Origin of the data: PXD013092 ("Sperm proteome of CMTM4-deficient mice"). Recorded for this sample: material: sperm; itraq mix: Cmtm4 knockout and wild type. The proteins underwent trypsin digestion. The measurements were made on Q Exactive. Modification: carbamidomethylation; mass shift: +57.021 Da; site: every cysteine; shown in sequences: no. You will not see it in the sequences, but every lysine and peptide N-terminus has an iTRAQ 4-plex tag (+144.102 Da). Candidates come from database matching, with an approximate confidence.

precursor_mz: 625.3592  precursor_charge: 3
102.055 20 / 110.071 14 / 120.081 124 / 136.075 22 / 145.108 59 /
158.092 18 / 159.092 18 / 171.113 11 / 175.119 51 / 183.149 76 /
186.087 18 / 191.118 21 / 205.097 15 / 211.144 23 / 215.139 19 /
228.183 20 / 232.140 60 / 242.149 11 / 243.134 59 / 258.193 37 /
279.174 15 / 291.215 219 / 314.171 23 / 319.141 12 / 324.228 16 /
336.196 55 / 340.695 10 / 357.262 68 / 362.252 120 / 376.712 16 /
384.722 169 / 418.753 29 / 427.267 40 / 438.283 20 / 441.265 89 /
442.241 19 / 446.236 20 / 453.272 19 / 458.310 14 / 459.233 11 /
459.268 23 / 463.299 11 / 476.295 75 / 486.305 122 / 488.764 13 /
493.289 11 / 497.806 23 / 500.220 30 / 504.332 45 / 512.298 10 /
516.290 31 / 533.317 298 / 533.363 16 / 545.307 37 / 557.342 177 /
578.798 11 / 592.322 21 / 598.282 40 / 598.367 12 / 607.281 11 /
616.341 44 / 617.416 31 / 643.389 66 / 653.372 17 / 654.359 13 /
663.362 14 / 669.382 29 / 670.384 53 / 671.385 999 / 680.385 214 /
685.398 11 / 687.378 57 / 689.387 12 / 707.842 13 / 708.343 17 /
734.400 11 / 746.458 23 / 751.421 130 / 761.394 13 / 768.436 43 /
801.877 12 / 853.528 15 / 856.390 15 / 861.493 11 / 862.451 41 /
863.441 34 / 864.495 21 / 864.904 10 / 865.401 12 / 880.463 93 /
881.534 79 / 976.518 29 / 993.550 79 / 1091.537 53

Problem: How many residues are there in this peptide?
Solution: Its length is 15 residues.

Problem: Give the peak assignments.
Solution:
291.215 → y1
362.252 → y2
476.295 → y3
533.317 → y4
680.385 → y5
340.695 → y5++
751.421 → y6
880.463 → y7
993.550 → y8
258.193 → b1
357.262 → b2
486.305 → b3
557.342 → b4
671.385 → b5
768.436 → b6
459.268 → y3-NH3
516.290 → y4-NH3
663.362 → y5-NH3
734.400 → y6-NH3
862.451 → y7-H2O
863.441 → y7-NH3
976.518 → y8-NH3
488.764 → y8-NH3++
545.307 → y9-NH3++
653.372 → b5-H2O
654.359 → b5-NH3
864.495 → b7-NH3
458.310 → a3
643.389 → a5
158.092 → AN-CO internal
183.149 → PL-CO internal
186.087 → AN internal
205.097 → FG internal
211.144 → PL internal
215.139 → LE-CO internal
243.134 → LE internal
314.171 → LEA internal
319.141 → FGN internal
324.228 → PLL internal
453.272 → PLLE internal
102.055 → E immonium
120.081 → F immonium
145.108 → intact tag

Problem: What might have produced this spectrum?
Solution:
* IVEANPLLEAFGNAK - near certain

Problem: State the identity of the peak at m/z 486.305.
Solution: At m/z 486.305: b3, corresponding to the first 3 residues (IVE), charge 1+.

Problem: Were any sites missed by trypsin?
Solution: No missed cleavages.